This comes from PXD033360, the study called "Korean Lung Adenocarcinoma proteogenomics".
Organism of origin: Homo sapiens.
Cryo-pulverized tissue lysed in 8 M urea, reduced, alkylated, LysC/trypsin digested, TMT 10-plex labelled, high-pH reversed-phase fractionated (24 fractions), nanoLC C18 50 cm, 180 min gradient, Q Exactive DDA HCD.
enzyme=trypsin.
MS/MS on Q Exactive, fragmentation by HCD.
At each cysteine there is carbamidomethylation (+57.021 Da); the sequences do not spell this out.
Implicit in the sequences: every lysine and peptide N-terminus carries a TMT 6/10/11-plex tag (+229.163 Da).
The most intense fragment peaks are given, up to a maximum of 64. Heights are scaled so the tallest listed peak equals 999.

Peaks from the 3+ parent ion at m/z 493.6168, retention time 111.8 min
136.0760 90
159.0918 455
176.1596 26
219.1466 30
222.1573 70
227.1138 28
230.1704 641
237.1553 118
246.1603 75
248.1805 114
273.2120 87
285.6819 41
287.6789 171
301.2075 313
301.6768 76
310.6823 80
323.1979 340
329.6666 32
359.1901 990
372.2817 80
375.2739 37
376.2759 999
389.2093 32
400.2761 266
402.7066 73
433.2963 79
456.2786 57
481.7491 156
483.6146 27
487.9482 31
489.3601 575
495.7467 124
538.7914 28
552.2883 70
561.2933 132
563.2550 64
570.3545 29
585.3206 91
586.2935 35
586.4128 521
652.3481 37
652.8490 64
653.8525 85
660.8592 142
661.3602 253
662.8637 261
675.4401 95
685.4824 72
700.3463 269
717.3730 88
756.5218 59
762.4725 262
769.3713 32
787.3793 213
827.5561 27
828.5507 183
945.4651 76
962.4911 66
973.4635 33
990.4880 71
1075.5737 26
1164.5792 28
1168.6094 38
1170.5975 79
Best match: SREDSWLK [99%]
Modified residues: only the fixed ones; Theoretical neutral mass: 1477.8295 Da; Share of listed intensity explained: 55%; Backbone bonds with an ion: 6 of 7; Protein: Protein NipSnap homolog 2 (NIPSNAP2, O75323)
Assignments: 376.2759 [y1]; 489.3601 [y2]; 675.4401 [y3]; 762.4725 [y4]; 237.1553 [b2²⁺]; 301.6768 [b3²⁺]; 717.3730 [b4]; 359.1901 [b4²⁺]; 402.7066 [b5²⁺]; 990.4880 [b6]; 495.7467 [b6²⁺]; 552.2883 [b7²⁺]; 456.2786 [b2-NH3]; 585.3206 [b3-NH3]; 700.3463 [b4-NH3]; 787.3793 [b5-NH3]; 973.4635 [b6-NH3]; 962.4911 [a6]; 159.0918 [imm W]; 230.1704 [cleaved tag]